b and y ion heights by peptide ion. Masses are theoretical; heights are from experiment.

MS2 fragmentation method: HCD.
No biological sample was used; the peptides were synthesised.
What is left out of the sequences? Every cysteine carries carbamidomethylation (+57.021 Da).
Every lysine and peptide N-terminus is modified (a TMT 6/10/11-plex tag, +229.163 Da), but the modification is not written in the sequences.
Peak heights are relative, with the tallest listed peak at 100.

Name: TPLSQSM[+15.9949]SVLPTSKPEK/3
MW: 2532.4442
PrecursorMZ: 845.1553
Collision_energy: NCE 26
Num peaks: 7
331.218 67 b1
602.371 67 y3
622.884 100 y7++
679.426 33 y8++
966.547 33 b14++
1102.124 67 y16++
1244.761 67 y7

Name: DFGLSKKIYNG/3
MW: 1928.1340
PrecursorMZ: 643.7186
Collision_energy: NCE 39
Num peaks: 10
345.197 100 b1
492.266 20 b2
549.287 27 b3
553.834 17 b6++
662.371 24 b4
719.445 5 y9++
732.463 8 b7++
749.403 14 b5
792.979 36 y10++
823.488 7 y5

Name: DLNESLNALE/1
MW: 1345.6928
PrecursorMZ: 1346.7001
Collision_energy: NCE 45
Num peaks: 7
345.197 100 b1
458.281 24 b2
572.324 35 b3
701.367 25 b4
788.399 16 b5
901.483 2 b6
1015.526 3 b7

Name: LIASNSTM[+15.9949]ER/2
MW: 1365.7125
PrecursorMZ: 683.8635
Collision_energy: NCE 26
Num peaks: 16
175.119 53 y1
304.162 5 y2
343.254 100 b1
456.338 63 b2
527.375 27 b3
614.407 13 b4
639.277 4 y5
728.450 17 b5
753.320 6 y6
815.482 14 b6
840.352 20 y7
911.389 51 y8
916.530 20 b7
1024.473 72 y9
1063.566 13 b8
1192.608 29 b9

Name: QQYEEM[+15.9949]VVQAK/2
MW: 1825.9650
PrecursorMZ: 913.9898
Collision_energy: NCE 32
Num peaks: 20
358.229 96 b1
376.276 93 y1
447.313 84 y2
486.287 70 b2
575.371 100 y3
649.351 42 b3
674.440 67 y4
773.508 34 y5
778.393 66 b4
907.436 68 b5
920.544 13 y6
1049.586 13 y7
1054.471 29 b6
1153.540 29 b7
1178.629 13 y8
1252.608 27 b8
1341.692 10 y9
1380.667 17 b9
1451.704 14 b10
1469.751 13 y10

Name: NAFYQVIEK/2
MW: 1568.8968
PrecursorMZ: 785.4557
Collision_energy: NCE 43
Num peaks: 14
344.213 100 b1
376.276 53 y1
415.250 95 b2
505.318 32 y2
562.319 78 b3
618.402 24 y3
717.471 12 y4
725.382 37 b4
845.529 6 y5
853.441 44 b5
952.509 12 b6
1008.593 4 y6
1065.593 2 b7
1194.636 2 b8

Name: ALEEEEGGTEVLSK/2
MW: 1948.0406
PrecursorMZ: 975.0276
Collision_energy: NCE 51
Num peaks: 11
301.207 100 b1
376.276 9 y1
414.291 36 b2
463.308 10 y2
543.334 33 b3
576.392 3 y3
672.377 18 b4
801.419 8 b5
930.462 3 b6
987.483 2 b7
1044.505 2 b8

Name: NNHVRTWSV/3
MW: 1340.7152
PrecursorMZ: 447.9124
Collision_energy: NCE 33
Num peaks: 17
118.086 60 y1
205.118 49 y2
298.161 51 b3++
344.213 22 b1
347.695 14 b4++
374.211 7 y6++
425.746 38 b5++
442.741 10 y7++
458.256 100 b2
476.270 52 b6++
569.309 77 b7++
595.315 54 b3
612.825 84 b8++
648.346 62 y5
694.383 7 b4
747.415 54 y6
884.474 3 y7